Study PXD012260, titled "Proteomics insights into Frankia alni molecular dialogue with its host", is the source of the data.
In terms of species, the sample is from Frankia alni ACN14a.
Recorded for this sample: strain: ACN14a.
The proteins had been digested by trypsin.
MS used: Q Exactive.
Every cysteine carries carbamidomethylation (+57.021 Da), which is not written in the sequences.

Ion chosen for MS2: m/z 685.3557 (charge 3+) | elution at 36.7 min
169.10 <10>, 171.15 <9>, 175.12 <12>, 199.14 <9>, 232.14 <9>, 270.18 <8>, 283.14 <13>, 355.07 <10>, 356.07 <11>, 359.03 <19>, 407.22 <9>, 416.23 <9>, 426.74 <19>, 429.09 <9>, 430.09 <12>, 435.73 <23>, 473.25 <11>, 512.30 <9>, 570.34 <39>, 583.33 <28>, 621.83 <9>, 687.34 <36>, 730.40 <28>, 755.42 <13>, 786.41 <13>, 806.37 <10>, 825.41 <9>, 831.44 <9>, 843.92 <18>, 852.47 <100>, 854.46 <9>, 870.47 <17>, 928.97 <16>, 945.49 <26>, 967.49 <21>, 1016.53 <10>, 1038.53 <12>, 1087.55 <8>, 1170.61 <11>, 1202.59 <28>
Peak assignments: 175.12 y1 | 570.34 y5 | 755.42 y7 | 852.47 y8 | 426.74 y8++ | 967.49 y9 | 1038.53 y10 | 512.30 b5 | 583.33 b6 | 730.40 b7 | 831.44 b8 | 416.23 b8++ | 945.49 b10 | 473.25 b10++ | 1016.53 b11 | 1087.55 b12 | 1202.59 b13 | 407.22 b8-H2O++ | 435.73 b9-H2O++ | 169.10 internal PA | 283.14 internal PAN
Best candidate: RANVAAFTGGAADPANPANLR, 0.99
PTMs: none; Elemental formula: C87H140N30O28; Matched intensity: 64%; Backbone bonds with an ion: 11 of 20; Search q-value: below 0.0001; From protein: Flavin-dependent oxidoreductase (FRAAL4742, Q0RGK4); Location: 154-174; Protein's organism: Frankia alni; Residues whose order the peaks leave open: R1-A5, A15-N16, P17-L20